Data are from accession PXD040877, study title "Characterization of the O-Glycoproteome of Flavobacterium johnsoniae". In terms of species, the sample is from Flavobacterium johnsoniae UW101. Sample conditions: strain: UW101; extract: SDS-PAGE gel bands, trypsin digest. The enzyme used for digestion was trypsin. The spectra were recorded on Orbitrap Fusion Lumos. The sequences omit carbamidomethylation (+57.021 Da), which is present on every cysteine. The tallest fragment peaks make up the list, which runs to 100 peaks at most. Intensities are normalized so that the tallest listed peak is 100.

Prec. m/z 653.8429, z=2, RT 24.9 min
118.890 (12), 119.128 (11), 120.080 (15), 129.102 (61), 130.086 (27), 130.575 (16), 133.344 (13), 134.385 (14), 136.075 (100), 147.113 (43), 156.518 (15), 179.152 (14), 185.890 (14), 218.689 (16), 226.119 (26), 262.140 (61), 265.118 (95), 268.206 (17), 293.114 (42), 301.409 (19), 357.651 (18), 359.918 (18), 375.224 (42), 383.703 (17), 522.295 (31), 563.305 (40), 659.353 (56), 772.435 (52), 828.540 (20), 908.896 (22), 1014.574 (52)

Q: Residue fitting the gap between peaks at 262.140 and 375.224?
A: Gap 113.084: leucine or isoleucine (L/I), residue mass 113.084.

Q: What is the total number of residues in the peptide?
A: The peptide has 10 residues.

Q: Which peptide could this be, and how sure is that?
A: YENKLHFLDK
Est. probability: 0.99

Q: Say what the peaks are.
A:
Y immonium 136.075
a2 265.118
y1-H2O 129.102
y2 262.140
y5 659.353
y8 1014.574
y6 772.435
y1 147.113
y3 375.224
b2 293.114
y9-H2O²⁺ 563.305
y4 522.295
y1-NH3 130.086
F immonium 120.080